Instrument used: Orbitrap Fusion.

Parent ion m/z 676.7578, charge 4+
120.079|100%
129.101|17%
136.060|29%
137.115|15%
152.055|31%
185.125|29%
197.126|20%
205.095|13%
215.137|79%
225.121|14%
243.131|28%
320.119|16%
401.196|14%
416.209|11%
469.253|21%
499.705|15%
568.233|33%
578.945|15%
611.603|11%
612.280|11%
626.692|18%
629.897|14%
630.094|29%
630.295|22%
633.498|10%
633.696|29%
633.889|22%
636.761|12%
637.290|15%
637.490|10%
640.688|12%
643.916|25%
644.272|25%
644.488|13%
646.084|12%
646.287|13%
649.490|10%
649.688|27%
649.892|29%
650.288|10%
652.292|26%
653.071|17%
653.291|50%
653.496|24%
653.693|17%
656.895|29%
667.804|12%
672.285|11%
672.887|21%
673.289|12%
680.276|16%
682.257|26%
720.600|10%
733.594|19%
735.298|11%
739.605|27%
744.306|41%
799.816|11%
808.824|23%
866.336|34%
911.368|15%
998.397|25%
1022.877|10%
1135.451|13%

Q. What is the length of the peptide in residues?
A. It has 24 residues.

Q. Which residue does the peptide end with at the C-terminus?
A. R = arginine.

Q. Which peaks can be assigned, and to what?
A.
y_1: 185.125
y_3: 401.196
y_5: 652.292
y_8: 911.368
y_9: 998.397
y_9^2+: 499.705
y_10: 1135.451
y_10^2+: 568.233
y_11^2+: 636.761
y_12^2+: 680.276
y_14^2+: 744.306
y_15^2+: 808.824
y_16^2+: 866.336
y_23^4+: 644.488
b_2: 243.131
y_14-H2O^2+: 735.298
y_15-H2O^2+: 799.816
y_19-H3PO4^2+: 1022.877
b_2-H2O: 225.121
a_2: 215.137
int(FGD): 320.119
imm(F): 120.079

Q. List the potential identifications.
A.
1. ELFGDDS(+79.97)EDEGASHHSGSDNHSER(+10.01): 0.98